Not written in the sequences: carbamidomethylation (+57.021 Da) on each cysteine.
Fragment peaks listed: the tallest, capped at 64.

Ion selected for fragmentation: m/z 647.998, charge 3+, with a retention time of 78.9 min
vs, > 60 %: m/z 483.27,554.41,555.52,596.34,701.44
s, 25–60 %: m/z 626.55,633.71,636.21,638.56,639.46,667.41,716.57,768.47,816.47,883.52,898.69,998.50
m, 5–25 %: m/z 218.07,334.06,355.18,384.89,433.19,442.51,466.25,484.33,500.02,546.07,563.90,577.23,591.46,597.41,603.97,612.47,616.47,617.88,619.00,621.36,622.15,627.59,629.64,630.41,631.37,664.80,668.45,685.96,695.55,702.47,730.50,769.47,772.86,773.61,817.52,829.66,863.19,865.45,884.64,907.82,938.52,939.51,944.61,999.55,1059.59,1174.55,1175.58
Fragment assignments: y2 218.07 | y3 355.18 | y7^2 384.89 | y8^2 442.51 | b4-NH3 or y4-NH3 466.25 | y4 483.27 | y4 M+1 484.33 | y9^2 500.02 | b5 554.41 | y10^2 563.90 | y5 596.34 | y5 M+1 597.41 | y11-H2O^2 612.47 | y11^2 621.36 | b11^2 638.56 | b12-H2O^2 664.80 | y6 667.41 | y6 M+1 668.45 | y12-H2O^2 685.96 | b6 701.44 | b6 M+1 702.47 | y13^2 or b13^2 730.50 | y7 768.47 | y7 M+1 769.47 | b7 816.47 | b7 M+1 817.52 | b15^2 863.19 | y8-H2O 865.45 | y8 883.52 | y8 M+1 884.64 | b16^2 898.69 | b8 944.61 | y9 998.50 | y9 M+1 999.55 | b9 1059.59 | b10 1174.55 | b10 M+1 1175.58
Shortlist:
  [Carbamyl]-GRLIAFDQDDTALQHAK, probability 75%

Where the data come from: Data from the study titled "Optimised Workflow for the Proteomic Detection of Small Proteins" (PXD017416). The sample comes from Bacillus subtilis subsp. subtilis str. 168. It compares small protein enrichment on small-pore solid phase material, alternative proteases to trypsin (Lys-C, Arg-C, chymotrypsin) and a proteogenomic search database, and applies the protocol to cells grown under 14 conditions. Recorded for this sample: strain: 168 trp+; material: cells; extract: Lys-C digest; method: LTQ Orbitrap Elite, CID. Proteolysis: trypsin. Frag. method: CID. Fragment masses are of low resolution, good to about 0.5 m/z.